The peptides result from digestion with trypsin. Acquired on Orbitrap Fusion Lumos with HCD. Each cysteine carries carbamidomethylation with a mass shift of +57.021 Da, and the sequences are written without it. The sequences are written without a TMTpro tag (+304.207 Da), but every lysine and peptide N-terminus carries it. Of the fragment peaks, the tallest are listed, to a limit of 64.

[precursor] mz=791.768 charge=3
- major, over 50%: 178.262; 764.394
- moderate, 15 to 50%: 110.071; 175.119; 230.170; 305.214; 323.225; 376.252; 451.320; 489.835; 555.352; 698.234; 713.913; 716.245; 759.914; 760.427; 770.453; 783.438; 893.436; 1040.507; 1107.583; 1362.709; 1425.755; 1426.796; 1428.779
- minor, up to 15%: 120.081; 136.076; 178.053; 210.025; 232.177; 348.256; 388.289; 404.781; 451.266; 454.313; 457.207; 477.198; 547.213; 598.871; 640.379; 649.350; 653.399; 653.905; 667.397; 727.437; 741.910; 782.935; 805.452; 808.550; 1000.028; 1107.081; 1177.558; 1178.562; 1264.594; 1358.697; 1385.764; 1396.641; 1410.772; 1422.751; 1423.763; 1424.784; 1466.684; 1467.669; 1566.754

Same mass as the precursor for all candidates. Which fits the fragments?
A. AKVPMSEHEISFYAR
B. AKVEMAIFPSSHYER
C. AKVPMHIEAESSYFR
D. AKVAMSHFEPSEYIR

Answer: D

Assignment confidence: 0.99
Assignments:
764.394  y6
175.119  y1
1040.507  y8
376.252  b1
305.214  whole tag
110.071  H immonium
555.352  b5^2
893.436  y7
489.835  b4^2
1264.594  y10
805.452  b9^2
1178.562  y9+i
136.076  Y immonium
1177.558  y9
120.081  F immonium
451.266  y3
598.871  b6^2
404.781  b2^2
348.256  a1
454.313  b3^2
667.397  b7^2
477.198  PSEY internal
808.550  b2
1466.684  y12